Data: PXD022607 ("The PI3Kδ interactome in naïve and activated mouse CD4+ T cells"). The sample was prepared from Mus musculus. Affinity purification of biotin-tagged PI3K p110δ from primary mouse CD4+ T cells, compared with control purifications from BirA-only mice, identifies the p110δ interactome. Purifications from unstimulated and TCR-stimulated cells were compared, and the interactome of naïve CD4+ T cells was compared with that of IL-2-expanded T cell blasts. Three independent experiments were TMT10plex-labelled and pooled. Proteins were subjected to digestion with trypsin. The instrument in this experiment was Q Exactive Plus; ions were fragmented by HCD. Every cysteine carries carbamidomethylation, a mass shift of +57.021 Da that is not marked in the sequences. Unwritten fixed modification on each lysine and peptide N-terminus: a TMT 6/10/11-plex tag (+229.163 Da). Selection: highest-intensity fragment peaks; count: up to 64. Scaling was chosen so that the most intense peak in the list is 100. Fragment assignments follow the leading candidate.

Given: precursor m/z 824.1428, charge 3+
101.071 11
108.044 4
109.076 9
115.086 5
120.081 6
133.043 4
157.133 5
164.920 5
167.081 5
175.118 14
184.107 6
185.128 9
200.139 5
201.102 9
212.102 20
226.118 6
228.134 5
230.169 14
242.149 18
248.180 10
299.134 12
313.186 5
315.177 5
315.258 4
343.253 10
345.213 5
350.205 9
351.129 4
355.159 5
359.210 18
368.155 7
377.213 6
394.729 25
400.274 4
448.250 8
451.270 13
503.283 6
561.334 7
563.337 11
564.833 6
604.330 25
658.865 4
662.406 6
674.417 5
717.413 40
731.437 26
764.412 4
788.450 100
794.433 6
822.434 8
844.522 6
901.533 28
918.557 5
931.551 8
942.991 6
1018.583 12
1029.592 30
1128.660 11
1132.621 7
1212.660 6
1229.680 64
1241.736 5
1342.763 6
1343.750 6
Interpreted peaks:
ion	m/z
y(1) +R	175.118
y(3) +TT	377.213
y(4) +A	448.250
y(5) +L	561.334
y(6) +L	674.417
y(7) +G	731.437
y(8) +I	844.522
y(9) +S	931.551
y(10) +S	1018.583
y(11) +N	1132.621
y(12) +P	1229.680
y(13) +L	1342.763
b(1) +L	343.253
b(2) +C	503.283
b(3) +T	604.330
b(4) +L	717.413
b(5) +A	788.450
b(6) +L	901.533
b(7) +Q	1029.592
b(8) +V	1128.660
b(9) +L	1241.736
y(12)-NH3	1212.660
a(1)	315.258
int(LA-CO)	157.133
int(PN-CO)	184.107
int(LA)	185.128
int(QV-CO)	200.139
int(PN)	212.102
int(QV)	228.134
int(LQ)	242.149
int(PNS)	299.134
int(ALQ)	313.186
Q immonium	101.071
C(cam) immonium	133.043
whole tag	230.169
Peptide matches: {"LCTLALQVLPNSSIGLLATTR": "secure"}
Mods: only the fixed ones
Mass error: -5.1 ppm
Bonds covered: 19 of 20
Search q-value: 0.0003
Taxon: Mus musculus